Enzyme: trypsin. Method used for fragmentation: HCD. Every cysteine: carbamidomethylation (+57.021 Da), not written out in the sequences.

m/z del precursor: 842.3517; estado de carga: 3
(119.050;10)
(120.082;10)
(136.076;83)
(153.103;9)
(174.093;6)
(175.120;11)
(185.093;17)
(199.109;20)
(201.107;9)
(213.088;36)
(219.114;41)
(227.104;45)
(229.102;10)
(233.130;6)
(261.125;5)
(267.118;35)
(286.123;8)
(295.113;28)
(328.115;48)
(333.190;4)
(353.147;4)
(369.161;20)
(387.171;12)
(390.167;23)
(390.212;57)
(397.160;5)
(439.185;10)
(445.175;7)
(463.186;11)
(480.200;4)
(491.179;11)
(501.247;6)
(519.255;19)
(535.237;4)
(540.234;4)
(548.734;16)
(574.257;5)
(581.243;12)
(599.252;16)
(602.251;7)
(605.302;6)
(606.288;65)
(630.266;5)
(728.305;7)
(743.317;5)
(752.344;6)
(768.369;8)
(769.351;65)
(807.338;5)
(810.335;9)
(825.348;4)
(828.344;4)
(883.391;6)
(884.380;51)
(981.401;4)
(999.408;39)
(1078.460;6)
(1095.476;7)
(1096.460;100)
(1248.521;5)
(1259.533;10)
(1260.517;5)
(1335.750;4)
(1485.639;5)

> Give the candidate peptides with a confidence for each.
YMFPMGTPDPEYPDDYSQ(deam)GGTR
Assignment confidence: 99%

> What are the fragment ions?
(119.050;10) unknown
(120.082;10) Imm-F
(136.076;83) Imm-Y
(153.103;9) unknown
(174.093;6) unknown
(175.120;11) y1
(185.093;17) int(PD-CO)
(199.109;20) int(TP)
(201.107;9) int(PM-CO)
(213.088;36) int(PD)
(219.114;41) unknown
(227.104;45) int(PE)
(229.102;10) int(PM)
(233.130;6) int(YP-CO)
(261.125;5) int(YP)
(267.118;35) a2
(286.123;8) int(PMG)
(295.113;28) b2
(328.115;48) int(PDD)
(333.190;4) y3
(353.147;4) unknown
(369.161;20) unknown
(387.171;12) int(PMGT)
(390.167;23) int(PEY)
(390.212;57) y4
(397.160;5) unknown
(439.185;10) int(PDPE)
(445.175;7) unknown
(463.186;11) unknown
(480.200;4) unknown
(491.179;11) int(YPDD)
(501.247;6) y5-H2O
(519.255;19) y5
(535.237;4) unknown
(540.234;4) unknown
(548.734;16) y10(2+)
(574.257;5) unknown
(581.243;12) unknown
(599.252;16) int(PMGTPD)
(602.251;7) int(PDPEY)
(605.302;6) unknown
(606.288;65) y6
(630.266;5) y11(2+)
(728.305;7) unknown
(743.317;5) y13(2+)
(752.344;6) unknown
(768.369;8) unknown
(769.351;65) y7
(807.338;5) unknown
(810.335;9) b7-H2O
(825.348;4) unknown
(828.344;4) b7
(883.391;6) unknown
(884.380;51) y8
(981.401;4) y9-H2O
(999.408;39) y9
(1078.460;6) y10-H2O
(1095.476;7) unknown
(1096.460;100) y10
(1248.521;5) b11-H2O
(1259.533;10) y11
(1260.517;5) unknown
(1335.750;4) unknown
(1485.639;5) unknown

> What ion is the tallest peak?
The ion observed at m/z 1096.460 is y10. It represents the last 10 residues (PDDYSQGGTR), charge 1+.